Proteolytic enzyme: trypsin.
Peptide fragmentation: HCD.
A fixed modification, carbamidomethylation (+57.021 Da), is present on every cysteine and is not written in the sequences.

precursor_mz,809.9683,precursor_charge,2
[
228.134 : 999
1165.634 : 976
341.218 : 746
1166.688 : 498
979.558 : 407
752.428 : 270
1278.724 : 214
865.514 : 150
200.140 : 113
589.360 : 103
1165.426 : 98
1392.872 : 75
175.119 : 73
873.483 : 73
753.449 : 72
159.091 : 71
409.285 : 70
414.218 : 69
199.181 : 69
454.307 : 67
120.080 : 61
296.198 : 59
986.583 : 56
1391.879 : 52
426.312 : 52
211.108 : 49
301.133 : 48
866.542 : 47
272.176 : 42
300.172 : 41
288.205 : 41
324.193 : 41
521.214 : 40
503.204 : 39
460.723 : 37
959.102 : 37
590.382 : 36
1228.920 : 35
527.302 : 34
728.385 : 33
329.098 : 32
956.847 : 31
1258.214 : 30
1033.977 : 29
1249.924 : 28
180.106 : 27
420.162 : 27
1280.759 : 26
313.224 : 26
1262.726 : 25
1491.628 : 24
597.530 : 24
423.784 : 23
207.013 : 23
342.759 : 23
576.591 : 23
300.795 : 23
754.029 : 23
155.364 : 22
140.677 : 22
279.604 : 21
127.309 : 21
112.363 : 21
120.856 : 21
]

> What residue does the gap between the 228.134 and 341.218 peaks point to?
Taking the difference yields 113.084, in agreement with leucine or isoleucine (L/I), residue mass 113.084.

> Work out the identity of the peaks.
{"175.119": "y1 +R", "288.205": "y2 +I", "589.360": "y5 +STI", "752.428": "y6 +Y", "865.514": "y7 +I", "979.558": "y8 +N", "1165.634": "y9 +W", "1278.724": "y10 +I", "228.134": "b2 +LN", "341.218": "b3 +L", "454.307": "b4 +I", "211.108": "b2-NH3", "324.193": "b3-NH3", "200.140": "a2", "313.224": "a3", "272.176": "int(IW-CO)", "300.172": "int(IW)", "159.091": "imm(W)"}

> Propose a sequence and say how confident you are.
- LNLIWNIYSTIIR - firm

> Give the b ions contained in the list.
b2, b3 and b4.